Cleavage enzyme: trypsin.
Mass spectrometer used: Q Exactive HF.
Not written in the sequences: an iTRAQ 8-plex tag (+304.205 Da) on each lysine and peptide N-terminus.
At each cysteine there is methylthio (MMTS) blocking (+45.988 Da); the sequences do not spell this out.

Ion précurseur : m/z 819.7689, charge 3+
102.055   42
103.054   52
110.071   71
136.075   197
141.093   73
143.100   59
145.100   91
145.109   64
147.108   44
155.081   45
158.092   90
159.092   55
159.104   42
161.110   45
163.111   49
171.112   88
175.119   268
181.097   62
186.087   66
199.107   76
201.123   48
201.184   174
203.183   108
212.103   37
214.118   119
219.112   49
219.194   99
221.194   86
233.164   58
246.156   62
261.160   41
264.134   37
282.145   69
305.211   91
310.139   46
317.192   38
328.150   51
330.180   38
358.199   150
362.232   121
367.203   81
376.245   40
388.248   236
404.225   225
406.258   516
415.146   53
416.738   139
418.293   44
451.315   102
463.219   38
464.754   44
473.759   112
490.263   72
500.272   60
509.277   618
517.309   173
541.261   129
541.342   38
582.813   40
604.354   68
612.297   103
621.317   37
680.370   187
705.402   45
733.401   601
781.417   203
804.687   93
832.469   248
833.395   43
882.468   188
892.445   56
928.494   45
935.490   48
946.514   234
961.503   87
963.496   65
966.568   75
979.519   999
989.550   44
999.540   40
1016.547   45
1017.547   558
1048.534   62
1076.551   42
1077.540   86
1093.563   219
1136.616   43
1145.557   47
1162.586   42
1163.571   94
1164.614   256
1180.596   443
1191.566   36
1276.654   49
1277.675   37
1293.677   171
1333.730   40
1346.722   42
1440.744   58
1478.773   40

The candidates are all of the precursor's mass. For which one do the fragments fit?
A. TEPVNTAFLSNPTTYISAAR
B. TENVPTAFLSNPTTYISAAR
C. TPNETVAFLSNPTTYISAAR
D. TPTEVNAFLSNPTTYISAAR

Chosen: D (TPTEVNAFLSNPTTYISAAR).

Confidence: confident
Peak annotations: {"imm E": 102.055, "imm Y": 136.075, "y1-NH3": 158.092, "int. PT-CO": 171.112, "y1": 175.119, "int. PT-H2O": 181.097, "int. NA": 186.087, "int. PT": 199.107, "int. LS": 201.123, "int. NP": 212.103, "int. VN": 214.118, "int. AF": 219.112, "int. FL-CO": 233.164, "y2": 246.156, "int. FL": 261.160, "cleaved tag": 305.211, "int. PTE-H2O": 310.139, "y3": 317.192, "int. PTE": 328.150, "y4": 404.225, "b1": 406.258, "int. PTTY": 463.219, "y9²⁺": 490.263, "y5": 517.309, "int. PTEVN": 541.261, "b3": 604.354, "int. PTEVNA": 612.297, "y6": 680.370, "a4": 705.402, "b4": 733.401, "y7": 781.417, "b5": 832.469, "y8": 882.468, "b6-H2O": 928.494, "b6": 946.514, "y9-H2O": 961.503, "y9": 979.519, "a7": 989.550, "b7-H2O": 999.540, "b7": 1017.547, "y10": 1093.563, "a8": 1136.616, "y11-H2O": 1162.586, "y11-NH3": 1163.571, "b8": 1164.614, "y11": 1180.596, "y12-NH3": 1276.654, "y12": 1293.677, "b10-H2O": 1346.722, "y13": 1440.744, "b11": 1478.773}